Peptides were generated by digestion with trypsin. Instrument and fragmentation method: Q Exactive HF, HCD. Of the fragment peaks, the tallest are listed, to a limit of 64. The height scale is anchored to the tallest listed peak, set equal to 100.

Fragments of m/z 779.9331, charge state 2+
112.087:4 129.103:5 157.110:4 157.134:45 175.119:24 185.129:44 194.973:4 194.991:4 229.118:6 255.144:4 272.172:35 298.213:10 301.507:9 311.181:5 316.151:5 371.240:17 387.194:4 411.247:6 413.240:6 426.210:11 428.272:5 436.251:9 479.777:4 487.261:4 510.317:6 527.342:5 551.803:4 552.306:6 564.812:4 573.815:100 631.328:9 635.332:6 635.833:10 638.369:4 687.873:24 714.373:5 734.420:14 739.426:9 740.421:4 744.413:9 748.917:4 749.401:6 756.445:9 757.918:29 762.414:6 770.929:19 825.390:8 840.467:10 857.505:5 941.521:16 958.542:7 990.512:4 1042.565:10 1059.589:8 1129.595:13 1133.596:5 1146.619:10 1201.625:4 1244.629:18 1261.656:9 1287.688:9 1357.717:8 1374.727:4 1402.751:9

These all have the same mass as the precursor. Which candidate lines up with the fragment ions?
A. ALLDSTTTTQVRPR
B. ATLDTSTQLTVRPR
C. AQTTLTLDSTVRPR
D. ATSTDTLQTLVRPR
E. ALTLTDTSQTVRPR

A, ALLDSTTTTQVRPR. Matching b and y ions: 20 for A, 6 for B, 6 for C, 6 for D and 10 for E.

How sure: secure, 99%
Labelled peaks: imm. R-NH3 112.087; y(1)-H2O 157.110; a(2) 157.134; y(1) 175.119; b(2) 185.129; internal LD 229.118; y(2)-NH3 255.144; y(2) 272.172; b(3) 298.213; internal LDS 316.151; y(3)-NH3 411.247; b(4) 413.240; y(3) 428.272; y(8)^2+ 479.777; y(4)-NH3 510.317; y(4) 527.342; y(10)-H2O^2+ 564.812; y(10)^2+ 573.815; y(11)^2+ 631.328; b(12)-NH3^2+ 635.833; y(5)-NH3 638.369; y(12)^2+ 687.873; y(6)-NH3 739.426; y(13)^2+ 744.413; y(6) 756.445; p-H2O^2+ 770.929; y(7)-NH3 840.467; y(7) 857.505; y(8)-NH3 941.521; y(8) 958.542; y(9)-NH3 1042.565; y(9) 1059.589; y(10)-NH3 1129.595; y(10) 1146.619; y(11)-NH3 1244.629; y(11) 1261.656; b(12) 1287.688; y(12)-NH3 1357.717; y(12) 1374.727